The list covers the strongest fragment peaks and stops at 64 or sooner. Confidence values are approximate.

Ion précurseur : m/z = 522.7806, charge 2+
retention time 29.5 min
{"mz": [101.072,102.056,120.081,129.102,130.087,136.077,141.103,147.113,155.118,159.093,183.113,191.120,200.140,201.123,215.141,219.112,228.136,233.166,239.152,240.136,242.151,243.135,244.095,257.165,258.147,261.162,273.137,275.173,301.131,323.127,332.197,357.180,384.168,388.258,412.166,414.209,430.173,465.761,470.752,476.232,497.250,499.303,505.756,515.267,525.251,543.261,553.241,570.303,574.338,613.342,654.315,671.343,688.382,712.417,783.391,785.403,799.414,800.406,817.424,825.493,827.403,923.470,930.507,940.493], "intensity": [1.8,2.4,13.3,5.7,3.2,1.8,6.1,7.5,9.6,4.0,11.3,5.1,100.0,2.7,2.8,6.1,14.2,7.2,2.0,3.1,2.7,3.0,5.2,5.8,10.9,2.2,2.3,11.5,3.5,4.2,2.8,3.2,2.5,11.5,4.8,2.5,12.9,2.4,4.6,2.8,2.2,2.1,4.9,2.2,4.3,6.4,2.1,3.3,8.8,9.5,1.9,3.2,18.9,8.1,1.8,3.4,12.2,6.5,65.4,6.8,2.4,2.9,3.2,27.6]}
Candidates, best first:
- NIENWLQK, probability 99%
Modifications: none
Monoisotopic mass: 1043.5400 Da
Explained intensity: 65%
Cleavages seen: 7 of 7
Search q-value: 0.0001
Observed mass: 1043.547 Da
Order not fixed by the main ion series: none
Labelled peaks:
* 101.072 = imm Q
* 102.056 = imm E
* 129.102 = y1-H2O
* 130.087 = y1-NH3
* 147.113 = y1
* 159.093 = imm W
* 200.140 = a2
* 215.141 = int. IE-CO
* 228.136 = b2
* 242.151 = int. LQ
* 243.135 = int. IE
* 244.095 = int. EN
* 258.147 = y2-NH3
* 273.137 = int. NW-CO
* 275.173 = y2
* 301.131 = int. NW
* 357.180 = b3
* 388.258 = y3
* 412.166 = int. ENW-H2O
* 430.173 = int. ENW
* 465.761 = y7(2+)
* 543.261 = int. IENW
* 574.338 = y4
* 688.382 = y5
* 799.414 = y6-H2O
* 800.406 = y6-NH3
* 817.424 = y6
* 930.507 = y7

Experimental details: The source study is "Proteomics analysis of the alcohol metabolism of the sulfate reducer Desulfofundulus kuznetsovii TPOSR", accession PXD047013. Sampled organism(s): Desulfofundulus sp. TPOSR. Experimental condition: strain: TPOSR (DSM 110707); genome: GCF_011393055.1; material: cells; treatment: lactate (20 mM) as electron donor; time: mid-exponential phase. Enzyme used for proteolysis: trypsin. The measurements used Orbitrap Exploris 480 as the mass spectrometer and HCD for fragmentation.